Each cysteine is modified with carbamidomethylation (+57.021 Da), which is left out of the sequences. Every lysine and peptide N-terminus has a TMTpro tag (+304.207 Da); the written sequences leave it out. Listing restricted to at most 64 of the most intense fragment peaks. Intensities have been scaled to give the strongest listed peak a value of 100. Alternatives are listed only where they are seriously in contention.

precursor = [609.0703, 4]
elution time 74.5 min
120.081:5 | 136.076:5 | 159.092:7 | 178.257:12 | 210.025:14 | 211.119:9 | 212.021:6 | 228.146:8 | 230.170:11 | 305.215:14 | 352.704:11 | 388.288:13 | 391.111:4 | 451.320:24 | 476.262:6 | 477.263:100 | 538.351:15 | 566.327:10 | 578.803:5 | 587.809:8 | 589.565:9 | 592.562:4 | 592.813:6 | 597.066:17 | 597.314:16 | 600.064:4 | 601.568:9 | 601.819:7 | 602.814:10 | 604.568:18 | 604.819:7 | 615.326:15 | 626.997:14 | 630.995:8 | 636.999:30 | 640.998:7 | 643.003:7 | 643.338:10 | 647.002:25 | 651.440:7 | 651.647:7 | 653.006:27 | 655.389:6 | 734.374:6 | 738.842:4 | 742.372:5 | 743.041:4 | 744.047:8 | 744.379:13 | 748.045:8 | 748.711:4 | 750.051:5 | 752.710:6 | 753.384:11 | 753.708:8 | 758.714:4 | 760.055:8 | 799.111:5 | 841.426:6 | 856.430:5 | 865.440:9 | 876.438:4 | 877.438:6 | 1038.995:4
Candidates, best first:
1. GDARPAEIDSLWEISK and a calcium ion in place of two protons (+37.947 Da), position not fixed by the fragments: low
Identified fragments: 159.092 is imm(W), 305.215 is intact tag, 352.704 is b4 2+, 451.320 is y1, 477.263 is b2, 538.351 is y2, 602.814 is y7 2+, 604.568 is precursor-H2O 4+, 604.819 is precursor-NH3 4+, 615.326 is b9 2+, 651.440 is y3, 653.006 is y14 3+, 856.430 is y12-H2O 2+, 865.440 is y12 2+

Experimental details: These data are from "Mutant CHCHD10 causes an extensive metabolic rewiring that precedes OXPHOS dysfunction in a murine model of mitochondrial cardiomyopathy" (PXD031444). The sample comes from Mus musculus. Sample conditions: material: heart. enzyme=trypsin. Tandem mass spectra were obtained on Orbitrap Fusion Lumos by means of HCD fragmentation.